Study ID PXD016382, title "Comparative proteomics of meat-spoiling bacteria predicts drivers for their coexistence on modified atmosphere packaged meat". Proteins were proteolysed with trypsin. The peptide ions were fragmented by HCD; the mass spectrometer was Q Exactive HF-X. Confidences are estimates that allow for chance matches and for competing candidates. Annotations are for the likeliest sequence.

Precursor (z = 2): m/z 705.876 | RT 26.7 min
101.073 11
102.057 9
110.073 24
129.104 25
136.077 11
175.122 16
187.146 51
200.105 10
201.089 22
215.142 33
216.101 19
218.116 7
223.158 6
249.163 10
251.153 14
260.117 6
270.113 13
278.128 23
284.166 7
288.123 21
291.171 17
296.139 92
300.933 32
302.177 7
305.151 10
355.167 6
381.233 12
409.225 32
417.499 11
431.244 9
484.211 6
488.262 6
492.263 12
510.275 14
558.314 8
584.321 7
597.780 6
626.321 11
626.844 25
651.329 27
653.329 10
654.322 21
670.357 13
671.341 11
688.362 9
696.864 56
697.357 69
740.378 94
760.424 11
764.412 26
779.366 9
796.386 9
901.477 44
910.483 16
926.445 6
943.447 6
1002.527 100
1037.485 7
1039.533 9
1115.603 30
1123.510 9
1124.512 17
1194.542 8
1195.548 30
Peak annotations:
175.12,y1
488.26,y4
651.33,y5
764.41,y6
901.48,y7
1002.53,y8
1115.60,y9
558.31,y9++
626.84,y10++
670.36,y11++
296.14,b3
409.23,b4
510.28,b5
760.42,b7
278.13,b3-H2O
492.26,b5-H2O
381.23,a4
696.86,parent-H2O++
697.36,parent-NH3++
187.15,int. IT-CO
200.11,int. AQ
215.14,int. IT
223.16,int. HI-CO
251.15,int. HI
101.07,imm. Q
110.07,imm. H
136.08,imm. Y
Leading candidate: ASHITHLYNAQR
Certainty: almost certain
Alternative assignments: none
Modified residues: none; Theoretical neutral mass: 1409.7164 Da; Share of listed intensity explained: 59%; Cleavages seen: 9 of 11; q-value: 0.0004